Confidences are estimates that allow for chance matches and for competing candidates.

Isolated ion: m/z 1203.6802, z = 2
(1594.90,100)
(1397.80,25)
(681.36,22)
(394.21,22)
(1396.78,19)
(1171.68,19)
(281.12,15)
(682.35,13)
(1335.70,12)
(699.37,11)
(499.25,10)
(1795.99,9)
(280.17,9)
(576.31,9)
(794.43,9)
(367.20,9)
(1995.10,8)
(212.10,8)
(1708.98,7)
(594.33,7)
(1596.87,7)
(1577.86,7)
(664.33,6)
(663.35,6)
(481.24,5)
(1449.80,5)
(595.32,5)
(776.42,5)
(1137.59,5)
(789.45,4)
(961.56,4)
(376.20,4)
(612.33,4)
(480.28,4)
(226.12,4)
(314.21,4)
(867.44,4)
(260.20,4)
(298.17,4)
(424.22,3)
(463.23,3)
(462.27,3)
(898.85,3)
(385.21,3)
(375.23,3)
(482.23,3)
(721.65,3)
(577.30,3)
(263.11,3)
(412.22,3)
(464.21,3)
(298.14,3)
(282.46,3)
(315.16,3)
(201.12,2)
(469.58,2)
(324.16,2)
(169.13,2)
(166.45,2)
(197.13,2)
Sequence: NPSLSLSLPTPQPLATTSILDIK (confidence 99%)
Molecular formula: C108H184N26O35
Intensity explained: 68%
Source protein: Ubiquitin-like domain-containing protein (SMACR_02336, A0A8S8ZYD1)
Residues: 96-118
Taxon: Sordaria macrospora
Stretches of unproven order: N1-P2, S3-L4, P9-T10, P11-Q12, P13-L14, A15-L20, I22-K23
Fragment ions: 260.20 (y2 +IK), 375.23 (y3 +D), 961.56 (y9), 1171.68 (y11 +PL), 1396.78 (y13 +PQ), 1594.90 (y15 +PT), 1995.10 (y19), 212.10 (b2 +NP), 412.22 (b4 +SL), 499.25 (b5 +S), 612.33 (b6 +L), 699.37 (b7 +S), 1577.86 (y15-NH3), 789.45 (y15-NH3++), 281.12 (b3-H2O), 394.21 (b4-H2O), 481.24 (b5-H2O), 482.23 (b5-NH3), 594.33 (b6-H2O), 595.32 (b6-NH3), 681.36 (b7-H2O), 682.35 (b7-NH3), 794.43 (b8-H2O), 201.12 (SL internal), 226.12 (PQ internal), 280.17 (PSL-H2O internal), 298.17 (PSL internal), 314.21 (LSL internal), 385.21 (PSLS internal), 424.22 (PTPQ internal)

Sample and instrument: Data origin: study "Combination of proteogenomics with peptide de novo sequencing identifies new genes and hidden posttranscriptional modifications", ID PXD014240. The sample is from Sordaria macrospora. Recorded for this sample: strain: R19027 (wild type); genotype: wild type; genome: PRJNA391581; material: mycelium; time: 7 days; medium: BMM liquid medium; method: trypsin digestion, pH 8. The protease used was trypsin.